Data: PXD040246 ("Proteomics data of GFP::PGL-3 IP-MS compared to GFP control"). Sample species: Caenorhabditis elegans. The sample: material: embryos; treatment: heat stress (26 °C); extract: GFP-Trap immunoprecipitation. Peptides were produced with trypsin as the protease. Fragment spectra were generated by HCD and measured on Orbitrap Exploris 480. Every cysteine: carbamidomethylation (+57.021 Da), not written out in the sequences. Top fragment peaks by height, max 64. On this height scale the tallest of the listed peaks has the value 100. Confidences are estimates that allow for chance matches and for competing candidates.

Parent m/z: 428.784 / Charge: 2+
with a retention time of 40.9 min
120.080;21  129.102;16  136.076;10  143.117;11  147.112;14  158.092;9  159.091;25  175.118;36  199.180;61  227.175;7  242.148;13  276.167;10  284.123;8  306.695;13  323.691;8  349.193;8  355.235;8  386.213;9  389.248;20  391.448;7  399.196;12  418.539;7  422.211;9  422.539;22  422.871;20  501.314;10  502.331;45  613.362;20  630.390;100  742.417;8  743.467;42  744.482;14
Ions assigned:
- 175.118: y1
- 276.167: y2
- 389.248: y3
- 502.331: y4
- 630.390: y5
- 743.467: y6
- 227.175: b2
- 355.235: b3
- 158.092: y1-NH3
- 613.362: y5-NH3
- 306.695: y5-H2O++
- 199.180: a2
- 242.148: internal-LQ
First choice: ILQLLTR [possible] / LLQIITR [possible]
These differ only by I and L, which have the same mass.